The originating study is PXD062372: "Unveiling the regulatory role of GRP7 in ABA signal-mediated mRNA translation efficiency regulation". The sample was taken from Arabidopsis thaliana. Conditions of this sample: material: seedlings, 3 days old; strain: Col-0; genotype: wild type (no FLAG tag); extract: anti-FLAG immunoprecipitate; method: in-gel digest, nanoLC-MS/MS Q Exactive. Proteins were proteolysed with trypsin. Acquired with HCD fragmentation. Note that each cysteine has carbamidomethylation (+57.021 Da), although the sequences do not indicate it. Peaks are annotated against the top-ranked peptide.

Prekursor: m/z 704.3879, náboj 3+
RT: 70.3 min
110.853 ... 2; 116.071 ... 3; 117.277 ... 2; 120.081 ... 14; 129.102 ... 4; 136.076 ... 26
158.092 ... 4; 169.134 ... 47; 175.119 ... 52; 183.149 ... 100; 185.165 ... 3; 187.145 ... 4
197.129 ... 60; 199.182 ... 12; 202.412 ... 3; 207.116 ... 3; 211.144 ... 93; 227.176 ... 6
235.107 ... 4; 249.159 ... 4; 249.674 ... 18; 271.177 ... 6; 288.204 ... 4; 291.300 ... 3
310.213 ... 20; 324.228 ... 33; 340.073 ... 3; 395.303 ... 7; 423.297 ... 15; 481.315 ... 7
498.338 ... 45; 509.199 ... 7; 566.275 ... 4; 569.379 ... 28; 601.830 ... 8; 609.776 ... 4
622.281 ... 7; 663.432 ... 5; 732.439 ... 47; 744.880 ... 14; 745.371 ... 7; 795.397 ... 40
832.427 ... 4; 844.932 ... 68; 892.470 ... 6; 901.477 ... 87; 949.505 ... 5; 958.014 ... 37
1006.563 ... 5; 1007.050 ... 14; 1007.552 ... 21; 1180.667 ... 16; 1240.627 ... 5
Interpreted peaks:
* 175.119 = y1 +R
* 288.204 = y2 +I
* 498.338 = y4 +PL
* 249.674 = y4++
* 569.379 = y5 +A
* 732.439 = y6 +Y
* 1180.667 = y10
* 744.880 = y13++ +GND(+21.98)
* 795.397 = y14++ +T
* 844.932 = y15++ +V
* 901.477 = y16++ +I
* 958.014 = y17++ +L
* 1006.563 = y18++ +P
* 197.129 = b2 +VP
* 310.213 = b3 +L
* 423.297 = b4 +I
* 158.092 = y1-NH3
* 271.177 = y2-NH3
* 481.315 = y4-NH3
* 892.470 = y16-H2O++
* 949.505 = y17-NH3++
* 169.134 = a2
* 395.303 = a4
* 183.149 = PL-CO internal
* 199.182 = LI-CO internal
* 211.144 = PL internal
* 227.176 = LI internal
* 235.107 = FS internal
* 324.228 = PLI internal
* 120.081 = Imm-F
* 136.076 = Imm-Y
Assignment: VPLIVTGNDFSTLYAPLIR with a sodium ion in place of a proton (+21.982 Da) (unlocalised)
Est. probability: 0.90
Measured neutral mass: 2110.142 Da